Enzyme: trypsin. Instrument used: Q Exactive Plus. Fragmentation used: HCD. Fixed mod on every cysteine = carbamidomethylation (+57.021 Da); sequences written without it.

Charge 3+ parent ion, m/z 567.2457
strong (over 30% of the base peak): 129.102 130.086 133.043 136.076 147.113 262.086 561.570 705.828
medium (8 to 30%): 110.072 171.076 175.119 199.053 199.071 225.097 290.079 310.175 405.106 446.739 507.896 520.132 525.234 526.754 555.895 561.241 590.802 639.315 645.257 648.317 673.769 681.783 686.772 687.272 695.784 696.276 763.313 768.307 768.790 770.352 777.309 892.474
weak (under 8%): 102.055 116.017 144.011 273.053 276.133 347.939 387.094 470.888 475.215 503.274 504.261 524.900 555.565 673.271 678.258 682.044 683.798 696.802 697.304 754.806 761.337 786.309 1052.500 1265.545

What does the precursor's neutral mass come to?
1698.715 Da [(m/z − 1.00728) × 3].

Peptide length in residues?
13 residues long.

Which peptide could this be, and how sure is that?
CEDDKCPRPMTYK - 99%

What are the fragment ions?
* 102.06 = E immonium
* 129.10 = y1-H2O
* 130.09 = y1-NH3
* 133.04 = a1
* 136.08 = Y immonium
* 147.11 = y1
* 262.09 = a2
* 290.08 = b2
* 310.18 = y2
* 387.09 = b3-H2O
* 405.11 = b3
* 446.74 = y7++
* 470.89 = y11+++
* 520.13 = b4
* 525.23 = y4-NH3
* 526.75 = y8++
* 561.24 = p-H2O+++
* 561.57 = p-NH3+++
* 590.80 = y9++
* 639.32 = y5
* 645.26 = b10++
* 648.32 = y10++
* 686.77 = b11-H2O++
* 687.27 = b11-NH3++
* 695.78 = b11++
* 705.83 = y11++
* 761.34 = y12-H2O++
* 768.31 = b12-H2O++
* 768.79 = b12-NH3++
* 770.35 = y12++
* 777.31 = b12++
* 892.47 = y7
* 1052.50 = y8